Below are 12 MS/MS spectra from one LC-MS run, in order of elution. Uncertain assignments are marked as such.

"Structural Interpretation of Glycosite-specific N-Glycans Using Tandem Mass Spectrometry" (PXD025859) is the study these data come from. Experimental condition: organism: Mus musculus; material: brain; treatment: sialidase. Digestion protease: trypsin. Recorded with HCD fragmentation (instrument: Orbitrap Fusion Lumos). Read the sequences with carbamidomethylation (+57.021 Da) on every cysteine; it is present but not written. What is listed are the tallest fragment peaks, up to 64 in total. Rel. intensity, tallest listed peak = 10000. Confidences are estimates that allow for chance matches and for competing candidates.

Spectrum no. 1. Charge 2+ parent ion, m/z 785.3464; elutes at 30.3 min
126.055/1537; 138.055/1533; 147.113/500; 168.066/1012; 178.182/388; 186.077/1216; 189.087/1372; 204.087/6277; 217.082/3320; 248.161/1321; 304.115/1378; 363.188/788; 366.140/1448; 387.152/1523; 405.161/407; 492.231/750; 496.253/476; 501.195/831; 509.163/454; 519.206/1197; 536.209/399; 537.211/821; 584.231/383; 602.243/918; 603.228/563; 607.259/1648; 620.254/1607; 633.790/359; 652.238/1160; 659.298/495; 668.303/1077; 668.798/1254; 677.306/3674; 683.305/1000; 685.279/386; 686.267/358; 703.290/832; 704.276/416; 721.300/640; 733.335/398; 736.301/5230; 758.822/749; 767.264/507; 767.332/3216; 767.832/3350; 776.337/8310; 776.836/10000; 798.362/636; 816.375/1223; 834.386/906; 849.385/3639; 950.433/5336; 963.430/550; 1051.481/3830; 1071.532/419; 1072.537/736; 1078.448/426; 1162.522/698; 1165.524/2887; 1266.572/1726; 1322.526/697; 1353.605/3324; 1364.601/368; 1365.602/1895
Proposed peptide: SESTNTTIEDEDTK, confident
Annotated peaks: y1 147.113, a2 189.087, b2 217.082, y2 248.161, b3 304.115, y3 363.188, b4-18 387.152, b4 405.161, y4 492.231, b5-18 501.195, b5 519.206, b6-18 602.243, b6-17 603.228, y5 607.259, b6 620.254, y11^2 633.790, y12-18^2 668.303, y12-17^2 668.798, y12^2 677.306, b7-18 703.290, b7-17 704.276, b7 721.300, y6 736.301, parent-18^2 776.337, parent-17^2 776.836, b8-18 816.375, b8 834.386, y7 849.385, y8 950.433, b9 963.430, y9 1051.481, b10 1078.448, y10 1165.524, y11 1266.572, b12 1322.526, y12 1353.605

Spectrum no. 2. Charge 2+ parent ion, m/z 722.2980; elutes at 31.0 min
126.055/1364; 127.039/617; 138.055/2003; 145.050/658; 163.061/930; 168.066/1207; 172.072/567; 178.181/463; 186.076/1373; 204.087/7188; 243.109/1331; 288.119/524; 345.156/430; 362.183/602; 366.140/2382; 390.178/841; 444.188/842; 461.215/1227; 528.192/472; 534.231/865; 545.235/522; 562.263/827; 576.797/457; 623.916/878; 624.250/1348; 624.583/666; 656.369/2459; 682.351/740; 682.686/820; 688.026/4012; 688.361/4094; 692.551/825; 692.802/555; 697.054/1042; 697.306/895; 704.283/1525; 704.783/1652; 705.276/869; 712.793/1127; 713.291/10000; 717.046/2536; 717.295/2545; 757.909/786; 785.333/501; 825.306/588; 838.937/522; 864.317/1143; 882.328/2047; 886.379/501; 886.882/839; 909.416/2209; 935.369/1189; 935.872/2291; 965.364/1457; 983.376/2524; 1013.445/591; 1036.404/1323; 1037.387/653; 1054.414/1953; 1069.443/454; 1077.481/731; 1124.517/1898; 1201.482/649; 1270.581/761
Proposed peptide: no peptide assigned

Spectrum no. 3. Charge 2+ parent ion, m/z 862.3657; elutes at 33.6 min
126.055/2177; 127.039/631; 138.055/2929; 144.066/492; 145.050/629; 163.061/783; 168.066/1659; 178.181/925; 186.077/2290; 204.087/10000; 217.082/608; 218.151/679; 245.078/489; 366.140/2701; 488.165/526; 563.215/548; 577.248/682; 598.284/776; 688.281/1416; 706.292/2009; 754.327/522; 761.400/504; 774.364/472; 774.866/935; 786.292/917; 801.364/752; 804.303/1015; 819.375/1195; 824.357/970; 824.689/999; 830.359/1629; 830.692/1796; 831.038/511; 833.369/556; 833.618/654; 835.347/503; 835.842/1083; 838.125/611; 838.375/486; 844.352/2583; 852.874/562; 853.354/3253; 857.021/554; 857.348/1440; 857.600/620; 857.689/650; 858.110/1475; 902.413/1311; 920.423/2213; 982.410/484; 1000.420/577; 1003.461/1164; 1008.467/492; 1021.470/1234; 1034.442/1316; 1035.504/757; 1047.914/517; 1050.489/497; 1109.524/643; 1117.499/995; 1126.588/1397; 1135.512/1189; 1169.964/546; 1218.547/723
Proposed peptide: ESSDST[-18.0106]NTTIEDEDAK, likely; else ESSD[-18.0106]STNTTIEDEDAK, unlikely
Same sequence; the site is what is uncertain.
Annotated peaks for the first candidate: b2 217.082, y2 218.151, b5-18 488.165, y5 577.248, y6-18 688.281, y6 706.292, y14^2 754.327, b8-18 786.292, y7-18 801.364, b8 804.303, y7 819.375, parent-18^2 853.354, y8-18 902.413, y8 920.423, b10-18 1000.420, y9-18 1003.461, y9 1021.470, y10-18 1117.499, y10 1135.512, y11 1218.547

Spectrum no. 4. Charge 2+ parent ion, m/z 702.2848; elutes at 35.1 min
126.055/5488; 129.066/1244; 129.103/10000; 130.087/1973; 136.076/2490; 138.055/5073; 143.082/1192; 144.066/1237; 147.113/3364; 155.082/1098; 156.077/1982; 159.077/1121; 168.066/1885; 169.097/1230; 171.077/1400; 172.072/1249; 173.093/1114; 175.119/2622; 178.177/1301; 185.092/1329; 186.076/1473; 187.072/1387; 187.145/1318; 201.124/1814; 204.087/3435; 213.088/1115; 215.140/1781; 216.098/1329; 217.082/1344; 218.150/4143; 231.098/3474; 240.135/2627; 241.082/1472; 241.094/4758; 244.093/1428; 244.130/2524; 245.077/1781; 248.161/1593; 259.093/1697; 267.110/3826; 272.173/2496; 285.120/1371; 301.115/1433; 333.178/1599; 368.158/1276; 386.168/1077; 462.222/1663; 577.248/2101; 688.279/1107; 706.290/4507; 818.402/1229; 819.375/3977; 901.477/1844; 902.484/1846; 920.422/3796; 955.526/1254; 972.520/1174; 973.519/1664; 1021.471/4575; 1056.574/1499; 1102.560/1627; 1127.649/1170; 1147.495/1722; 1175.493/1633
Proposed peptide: S[+79.9663]TNTTIEDEDAK, possible; else ST[+79.9663]NTTIEDEDAK, possible
Same sequence; the site is what is uncertain.
Annotated peaks for the first candidate: y1-18 129.103, y1-17 130.087, y1 147.113, b2-98 171.077, y2-17 201.124, y2 218.150, b3-98 285.120, y3 333.178, b4-98 386.168, y4 462.222, y5 577.248, y6-18 688.279, y6 706.290, y7 819.375, y8 920.422, y9 1021.471

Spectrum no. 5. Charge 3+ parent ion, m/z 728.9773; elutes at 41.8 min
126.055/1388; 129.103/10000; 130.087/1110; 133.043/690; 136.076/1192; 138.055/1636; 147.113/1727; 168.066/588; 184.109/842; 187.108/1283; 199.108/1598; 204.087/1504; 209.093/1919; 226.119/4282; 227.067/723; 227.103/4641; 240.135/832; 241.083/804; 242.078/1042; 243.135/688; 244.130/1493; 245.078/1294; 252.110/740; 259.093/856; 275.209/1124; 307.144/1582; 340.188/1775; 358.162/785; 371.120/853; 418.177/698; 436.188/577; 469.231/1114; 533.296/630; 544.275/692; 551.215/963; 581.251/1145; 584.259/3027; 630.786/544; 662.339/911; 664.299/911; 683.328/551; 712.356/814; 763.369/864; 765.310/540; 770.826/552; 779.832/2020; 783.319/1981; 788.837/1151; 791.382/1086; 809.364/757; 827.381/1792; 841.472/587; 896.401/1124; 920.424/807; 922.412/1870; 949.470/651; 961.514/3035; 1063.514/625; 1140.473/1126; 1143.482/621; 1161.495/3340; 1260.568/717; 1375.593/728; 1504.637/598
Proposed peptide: DKPEIEDVGS[+79.9663]DEEEEEKK, confident
Annotated peaks: y1-18 129.103, y1-17 130.087, y1 147.113, b2-18 226.119, b2-17 227.103, b2 244.130, y2 275.209, PEI internal 340.188, IED internal 358.162, PEIE internal 469.231, y4 533.296, y10-98^2 581.251, b11-98^2 584.259, y11-98^2 630.786, y5 662.339, PEIEDV internal 683.328, b6 712.356, y6 791.382, b7-18 809.364, b7 827.381, y7 920.424, y16-98^2 922.412, y10-98 1161.495, y11-98 1260.568, y12-98 1375.593, y13-98 1504.637

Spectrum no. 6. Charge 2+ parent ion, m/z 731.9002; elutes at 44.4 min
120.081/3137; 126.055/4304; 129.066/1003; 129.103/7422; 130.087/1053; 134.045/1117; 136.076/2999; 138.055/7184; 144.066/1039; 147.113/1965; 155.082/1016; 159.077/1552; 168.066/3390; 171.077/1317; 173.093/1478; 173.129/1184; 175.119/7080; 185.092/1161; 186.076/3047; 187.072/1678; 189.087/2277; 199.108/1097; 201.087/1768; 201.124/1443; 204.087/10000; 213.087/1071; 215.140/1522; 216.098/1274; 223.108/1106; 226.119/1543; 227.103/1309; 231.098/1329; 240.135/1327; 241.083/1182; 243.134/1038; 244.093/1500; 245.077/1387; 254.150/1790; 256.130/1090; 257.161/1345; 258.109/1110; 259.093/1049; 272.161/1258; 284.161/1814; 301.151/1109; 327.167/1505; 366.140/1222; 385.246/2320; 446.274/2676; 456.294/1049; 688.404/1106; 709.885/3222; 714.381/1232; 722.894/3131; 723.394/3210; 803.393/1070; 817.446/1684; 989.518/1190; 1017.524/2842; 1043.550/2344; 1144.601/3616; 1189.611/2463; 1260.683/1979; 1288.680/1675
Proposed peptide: STITSREIQ[+0.9840]TAVR, confident
Annotated peaks: b2-18 171.077, y1 175.119, b2 189.087, TAV-18 internal 254.150, y2-17 257.161, TAV internal 272.161, b3-18 284.161, y4 446.274, y6 688.404, parent-18^2 722.894, parent-18^2 13C 723.394, y7 817.446, b9 1017.524, y9-17 1043.550, y10-17 1144.601, b11 1189.611, a12 1260.683, b12 1288.680

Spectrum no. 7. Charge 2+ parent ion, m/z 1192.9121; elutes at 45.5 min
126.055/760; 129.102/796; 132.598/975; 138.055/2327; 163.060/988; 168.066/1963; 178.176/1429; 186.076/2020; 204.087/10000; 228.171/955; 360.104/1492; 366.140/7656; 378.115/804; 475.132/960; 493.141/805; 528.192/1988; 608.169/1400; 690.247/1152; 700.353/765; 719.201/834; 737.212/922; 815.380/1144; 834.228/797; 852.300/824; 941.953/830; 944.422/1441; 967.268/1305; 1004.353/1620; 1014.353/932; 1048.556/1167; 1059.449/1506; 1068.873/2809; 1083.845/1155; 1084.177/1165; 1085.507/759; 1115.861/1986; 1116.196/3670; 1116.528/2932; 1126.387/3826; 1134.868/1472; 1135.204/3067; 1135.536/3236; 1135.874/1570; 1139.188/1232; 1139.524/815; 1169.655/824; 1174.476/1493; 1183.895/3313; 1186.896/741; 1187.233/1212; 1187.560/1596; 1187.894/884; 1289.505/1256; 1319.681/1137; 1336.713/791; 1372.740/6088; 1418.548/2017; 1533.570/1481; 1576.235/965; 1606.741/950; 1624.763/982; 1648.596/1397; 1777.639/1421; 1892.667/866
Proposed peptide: VKLDEDDEDDDEDDEDDEDD, confident
Annotated peaks: b2 228.171, y3-18 360.104, y3 378.115, y4-18 475.132, y4 493.141, y5 608.169, b6 700.353, y6-18 719.201, y6 737.212, b7 815.380, y7-18 834.228, b8 944.422, y8 967.268, b17^2 1004.353, b9 1059.449, b18^2 1068.873, b19^2 1126.387, y19-17^2 1134.868, b10 1174.476, parent-18^2 1183.895, b11 1289.505, b12 1418.548, b13 1533.570, b14 1648.596, b15 1777.639, b16 1892.667

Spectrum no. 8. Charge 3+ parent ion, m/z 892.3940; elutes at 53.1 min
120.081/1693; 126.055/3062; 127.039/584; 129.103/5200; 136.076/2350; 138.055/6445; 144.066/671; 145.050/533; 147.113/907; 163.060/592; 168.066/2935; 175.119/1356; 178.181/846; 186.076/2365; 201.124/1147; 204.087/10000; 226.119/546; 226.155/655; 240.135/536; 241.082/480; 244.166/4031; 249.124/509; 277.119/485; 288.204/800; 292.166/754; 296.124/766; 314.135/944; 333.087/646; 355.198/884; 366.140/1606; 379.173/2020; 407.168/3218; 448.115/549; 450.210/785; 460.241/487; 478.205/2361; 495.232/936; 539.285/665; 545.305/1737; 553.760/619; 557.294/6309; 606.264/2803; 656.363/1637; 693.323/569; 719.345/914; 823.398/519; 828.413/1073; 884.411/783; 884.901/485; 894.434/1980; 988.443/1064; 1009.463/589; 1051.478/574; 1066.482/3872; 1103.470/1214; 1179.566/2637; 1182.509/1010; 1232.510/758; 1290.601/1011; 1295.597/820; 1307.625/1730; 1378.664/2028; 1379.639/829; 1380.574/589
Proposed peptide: YKDSAQKDDMIFEDCGN[+0.9840]VPSEPK at M+1, likely
Annotated peaks: F immonium 120.081, y1-18 129.103, Y immonium 136.076, y1 147.113, y2-18 226.155, y2 244.166, b2 292.166, PSE-18 internal 296.124, PSE internal 314.135, DCG internal 333.087, y3-18 355.198, DCGN[+0.9840] internal 448.115, y4 460.241, y5-18 539.285, y5 557.294, y6 656.363, b6 693.323, y8 828.413, y9 988.443, b9 1051.478, y10 1103.470, b10 1182.509, y11 1232.510, b11 1295.597

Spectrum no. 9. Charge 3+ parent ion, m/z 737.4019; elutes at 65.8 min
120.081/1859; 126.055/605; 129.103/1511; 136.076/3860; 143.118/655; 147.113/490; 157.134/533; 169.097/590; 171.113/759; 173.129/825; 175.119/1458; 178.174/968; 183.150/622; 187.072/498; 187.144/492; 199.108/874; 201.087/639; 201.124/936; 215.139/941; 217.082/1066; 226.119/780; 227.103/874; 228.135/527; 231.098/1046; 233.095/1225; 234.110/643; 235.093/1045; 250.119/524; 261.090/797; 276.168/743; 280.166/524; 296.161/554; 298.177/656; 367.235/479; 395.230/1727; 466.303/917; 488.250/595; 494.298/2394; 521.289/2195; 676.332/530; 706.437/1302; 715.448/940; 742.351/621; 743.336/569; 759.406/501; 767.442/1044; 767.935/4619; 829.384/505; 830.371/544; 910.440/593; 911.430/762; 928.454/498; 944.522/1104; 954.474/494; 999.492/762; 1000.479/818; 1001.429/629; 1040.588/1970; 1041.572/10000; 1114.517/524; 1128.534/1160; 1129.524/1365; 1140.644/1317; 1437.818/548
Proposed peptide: VGINYQ[+0.9840]PPTVVPGGDLAKVQ[+0.9840]R, possible; else VGIN[+0.9840]YQPPTVVPGGDLAKVQ[+0.9840]R, possible
Same sequence; the site is what is uncertain.
Annotated peaks for the first candidate: a2 129.103, Y immonium 136.076, GI-28 internal 143.118, GI internal 171.113, TV-28 internal 173.129, y1 175.119, PT internal 199.108, TV internal 201.124, Q[+0.9840]P internal 227.103, IN internal 228.135, PTV-18 internal 280.166, PPT internal 296.161, PTV internal 298.177, PPTV internal 395.230, PPTVV internal 494.298, y10^2 521.289, b6 676.332, y6 715.448, y15^2 767.935, y9 944.522, y10 1041.572, y11 1140.644, y14 1437.818

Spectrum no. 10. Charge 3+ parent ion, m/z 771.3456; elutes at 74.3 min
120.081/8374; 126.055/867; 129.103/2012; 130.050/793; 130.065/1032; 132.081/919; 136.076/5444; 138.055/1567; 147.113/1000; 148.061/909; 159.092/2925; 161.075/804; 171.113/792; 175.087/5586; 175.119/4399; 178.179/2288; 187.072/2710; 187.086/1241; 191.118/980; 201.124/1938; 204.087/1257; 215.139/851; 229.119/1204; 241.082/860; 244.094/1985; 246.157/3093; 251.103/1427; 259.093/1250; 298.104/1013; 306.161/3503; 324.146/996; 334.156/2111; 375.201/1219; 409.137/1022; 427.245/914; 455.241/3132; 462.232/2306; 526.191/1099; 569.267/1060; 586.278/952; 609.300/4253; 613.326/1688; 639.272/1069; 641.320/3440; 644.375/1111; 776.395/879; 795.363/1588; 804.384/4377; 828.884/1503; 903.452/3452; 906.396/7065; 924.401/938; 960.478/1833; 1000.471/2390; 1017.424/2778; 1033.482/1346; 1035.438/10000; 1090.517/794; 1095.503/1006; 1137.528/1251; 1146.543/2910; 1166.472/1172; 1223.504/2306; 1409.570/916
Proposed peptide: AFVHWYVGEGMEE[-18.0106]GEFSEAR, possible; else AFVHWYVGEGME[-18.0106]EGEFSEAR, unlikely
Same sequence; the site is what is uncertain.
Annotated peaks for the first candidate: F immonium 120.081, Y immonium 136.076, W immonium 159.092, y1 175.119, GE internal 187.072, a2 191.118, EE[-18.0106] internal 241.082, GEG internal 244.094, y2 246.157, EE[-18.0106]G internal 298.104, HW internal 324.146, y3 375.201, a4 427.245, b4 455.241, y4 462.232, VHWY internal 586.278, y5 609.300, a5 613.326, b5 641.320, a6 776.395, y7 795.363, b6 804.384, b7 903.452, y8 906.396, b8 960.478, y9-18 1017.424, y9 1035.438, b10 1146.543, y10 1166.472, y11 1223.504, y13 1409.570

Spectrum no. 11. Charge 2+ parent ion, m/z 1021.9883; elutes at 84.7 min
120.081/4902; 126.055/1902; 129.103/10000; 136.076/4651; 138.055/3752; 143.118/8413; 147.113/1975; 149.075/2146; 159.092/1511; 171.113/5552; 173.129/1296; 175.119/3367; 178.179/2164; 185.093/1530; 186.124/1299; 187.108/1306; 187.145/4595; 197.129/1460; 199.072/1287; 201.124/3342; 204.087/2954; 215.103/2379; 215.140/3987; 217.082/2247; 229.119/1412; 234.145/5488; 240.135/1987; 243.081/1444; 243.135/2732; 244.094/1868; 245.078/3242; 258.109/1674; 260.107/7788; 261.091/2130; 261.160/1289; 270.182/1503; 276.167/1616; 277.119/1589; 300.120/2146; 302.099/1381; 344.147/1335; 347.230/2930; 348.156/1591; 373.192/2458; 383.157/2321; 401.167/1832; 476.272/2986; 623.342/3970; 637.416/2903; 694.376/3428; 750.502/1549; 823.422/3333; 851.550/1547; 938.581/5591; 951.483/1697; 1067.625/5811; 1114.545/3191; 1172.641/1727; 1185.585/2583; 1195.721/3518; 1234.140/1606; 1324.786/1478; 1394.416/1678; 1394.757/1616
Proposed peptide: GIVDQ[+0.9840]SQ[+0.9840]QAYQEAFEISK, possible; else GIVDQ[+0.9840]SQQ[+0.9840]AYQEAFEISK, unlikely; else GIVDQSQ[+0.9840]Q[+0.9840]AYQEAFEISK, unlikely; else GIVDQ[+0.9840]SQQAYQEAFEISK at M+1, unlikely
Annotated peaks for the first candidate: F immonium 120.081, y1-18 129.103, Y immonium 136.076, a2 143.118, y1 147.113, b2 171.113, y2 234.145, b3 270.182, VDQ[+0.9840] internal 344.147, y3 347.230, EAF internal 348.156, y4 476.272, y5 623.342, y6 694.376, y7 823.422, y8 951.483, y9 1114.545, y10 1185.585

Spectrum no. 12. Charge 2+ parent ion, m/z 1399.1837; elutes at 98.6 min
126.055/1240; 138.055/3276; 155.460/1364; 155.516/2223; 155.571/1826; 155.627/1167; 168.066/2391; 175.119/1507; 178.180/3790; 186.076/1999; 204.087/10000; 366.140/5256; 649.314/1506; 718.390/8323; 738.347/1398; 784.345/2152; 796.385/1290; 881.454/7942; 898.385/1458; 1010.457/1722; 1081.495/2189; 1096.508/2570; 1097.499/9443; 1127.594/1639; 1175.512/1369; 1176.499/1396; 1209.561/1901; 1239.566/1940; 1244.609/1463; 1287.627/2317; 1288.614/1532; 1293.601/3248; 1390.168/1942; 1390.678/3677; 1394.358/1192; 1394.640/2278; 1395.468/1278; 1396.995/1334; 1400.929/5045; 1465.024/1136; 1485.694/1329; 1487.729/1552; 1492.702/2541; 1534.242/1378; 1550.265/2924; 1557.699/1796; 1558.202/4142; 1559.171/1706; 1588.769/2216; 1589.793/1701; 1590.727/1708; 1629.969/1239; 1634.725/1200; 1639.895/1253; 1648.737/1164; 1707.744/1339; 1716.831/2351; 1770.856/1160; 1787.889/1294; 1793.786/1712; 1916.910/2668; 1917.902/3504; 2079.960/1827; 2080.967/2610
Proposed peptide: YFAGN[+0.9840]LASGGAAGATSLCFVYPLDFAR, probable
Annotated peaks: y1 175.119, y6 718.390, b7 738.347, y7 881.454, b11 1010.457, b12 1081.495, y9 1127.594, b14 1209.561, y10 1287.627, parent-18^2 1390.168, parent-17^2 1390.678, y12 1487.729, b17-18 1492.702, y13 1588.769, y15 1716.831, y16-17 1770.856, y16 1787.889, b20 1916.910, b20 13C 1917.902, b21 2079.960, b21 13C 2080.967